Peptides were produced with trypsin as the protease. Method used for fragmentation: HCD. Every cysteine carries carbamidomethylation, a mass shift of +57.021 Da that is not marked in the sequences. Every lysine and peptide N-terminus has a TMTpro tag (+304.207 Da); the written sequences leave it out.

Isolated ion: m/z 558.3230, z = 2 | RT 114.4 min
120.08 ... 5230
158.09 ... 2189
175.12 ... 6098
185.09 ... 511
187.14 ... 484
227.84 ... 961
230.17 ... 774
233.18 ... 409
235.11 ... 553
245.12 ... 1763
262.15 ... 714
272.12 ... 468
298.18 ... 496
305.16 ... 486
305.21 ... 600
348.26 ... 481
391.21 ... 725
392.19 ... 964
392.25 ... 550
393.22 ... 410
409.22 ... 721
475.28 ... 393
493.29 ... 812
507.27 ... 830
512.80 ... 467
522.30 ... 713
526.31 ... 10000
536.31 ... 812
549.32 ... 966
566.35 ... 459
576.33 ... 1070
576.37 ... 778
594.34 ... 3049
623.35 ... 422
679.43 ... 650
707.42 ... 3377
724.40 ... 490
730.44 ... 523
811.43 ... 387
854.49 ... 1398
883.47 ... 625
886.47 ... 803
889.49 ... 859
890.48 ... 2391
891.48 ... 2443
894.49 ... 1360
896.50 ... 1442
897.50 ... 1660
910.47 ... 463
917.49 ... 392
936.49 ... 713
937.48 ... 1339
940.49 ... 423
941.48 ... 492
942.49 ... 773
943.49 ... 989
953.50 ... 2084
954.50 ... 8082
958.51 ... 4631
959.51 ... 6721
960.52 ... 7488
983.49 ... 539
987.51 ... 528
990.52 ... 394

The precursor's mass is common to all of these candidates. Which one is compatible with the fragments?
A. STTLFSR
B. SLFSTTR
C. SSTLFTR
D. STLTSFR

Choice A, STTLFSR. In terms of matched b and y ions, the counts are 11 for A, 3 for B, 4 for C and 7 for D.

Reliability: almost certain
Peaks accounted for: 120.08 is immonium F, 158.09 is y1-NH3, 175.12 is y1, 245.12 is y2-NH3, 262.15 is y2, 305.21 is intact tag, 391.21 is y3-H2O, 392.19 is y3-NH3, 392.25 is b1, 409.22 is y3, 475.28 is b2-H2O, 493.29 is b2, 522.30 is y4, 549.32 is p-H2O^2, 566.35 is a3, 576.33 is b3-H2O, 594.34 is b3, 623.35 is y5, 679.43 is a4, 707.42 is b4, 724.40 is y6, 854.49 is b5